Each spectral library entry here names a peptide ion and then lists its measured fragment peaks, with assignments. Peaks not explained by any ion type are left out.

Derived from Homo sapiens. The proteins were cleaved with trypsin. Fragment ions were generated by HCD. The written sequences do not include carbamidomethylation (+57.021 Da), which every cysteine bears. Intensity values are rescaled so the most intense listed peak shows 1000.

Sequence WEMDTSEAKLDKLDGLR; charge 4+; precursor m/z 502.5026
159.092 1000 [imm. W]
175.120 275 [y1]
189.088 160 [internal-TS]
217.082 166 [internal-DT]
247.075 199 [internal-MD]
288.136 152 [a2]
316.130 193 [b2]
345.226 832 [y3]
351.220 213 [y6 2+]
376.897 188 [y10 3+]
460.253 820 [y4]
465.277 306 [y8 2+]
482.603 163 [y13 3+]
482.939 163 [y13 3+ iso1]
498.246 402 [parent-NH3 4+]
498.499 400 [parent-NH3 4+ iso1]
520.947 117 [y14 3+]
521.281 145 [y14 3+ iso1]
529.324 265 [y9 2+]
564.626 142 [y15 3+]
564.845 353 [y10 2+]
573.337 481 [y5]
620.354 106 [y11-H2O 2+]
620.857 115 [y11-NH3 2+]
629.365 325 [y11 2+]
672.880 626 [y12 2+]
701.430 284 [y6]
723.404 639 [y13 2+]
771.912 157 [y14-H2O 2+]
772.412 243 [y14-NH3 2+]
780.919 843 [y14 2+]
816.459 280 [y7]
929.541 347 [y8]
Match confidence: almost certain, 99%

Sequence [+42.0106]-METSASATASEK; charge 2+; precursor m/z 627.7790
102.055 734 [imm. E]
104.053 190 [imm. M]
129.102 1000 [y1-H2O]
146.063 591 [a1]
147.113 385 [y1]
174.058 786 [b1]
258.146 147 [y2-H2O]
303.101 550 [b2]
363.187 200 [y3]
386.137 266 [b3-H2O]
404.148 176 [b3]
434.225 170 [y4]
473.170 345 [b4-H2O]
606.310 379 [y6]
693.341 890 [y7]
764.375 833 [y8]
851.410 872 [y9]
952.452 537 [y10]
1063.480 179 [y11-H2O]
1081.494 160 [y11]
Match confidence: almost certain, 99%

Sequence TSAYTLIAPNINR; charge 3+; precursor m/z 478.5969
136.076 52 [imm. Y]
161.092 22 [a2]
175.119 77 [y1]
187.145 122 [internal-TL-CO]
212.102 66 [internal-PN]
215.139 54 [internal-TL]
242.114 27 [b3-H2O]
265.117 14 [internal-YT]
289.162 29 [y2]
298.660 63 [y5-NH3 2+]
307.175 495 [y5 2+]
318.145 17 [internal-AYT-H2O]
336.155 31 [internal-AYT]
342.694 79 [y6 2+]
402.246 104 [y3]
405.175 30 [b4-H2O]
423.188 19 [b4]
499.262 30 [y4-NH3]
506.224 68 [b5-H2O]
516.291 231 [y4]
596.312 64 [y5-NH3]
613.342 1000 [y5]
619.307 198 [b6-H2O]
637.317 120 [b6]
684.379 293 [y6]
750.401 20 [b7]
797.463 95 [y7]
Match confidence: almost certain, 99%

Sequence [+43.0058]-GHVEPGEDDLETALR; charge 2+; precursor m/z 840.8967
110.071 302 [imm. H]
112.087 46 [imm. R-NH3]
158.092 19 [y1-NH3]
175.119 195 [y1]
209.140 55 [internal-HV-CO]
210.099 154 [a2]
237.135 49 [internal-HV]
238.094 1000 [b2]
288.203 23 [y2]
309.168 115 [a3]
337.162 331 [b3]
342.214 30 [y3-NH3]
348.167 41 [internal-HVE-H2O]
366.178 30 [internal-HVE]
438.210 29 [a4]
460.288 62 [y4]
466.205 137 [b4]
514.178 22 [internal-PGEDD]
702.415 160 [y6]
817.444 123 [y7]
932.469 42 [y8]
1118.536 56 [y10]
1215.587 399 [y11]
1326.621 48 [y12-H2O]
1344.625 57 [y12]
1443.704 32 [y13]
Match confidence: almost certain, 99%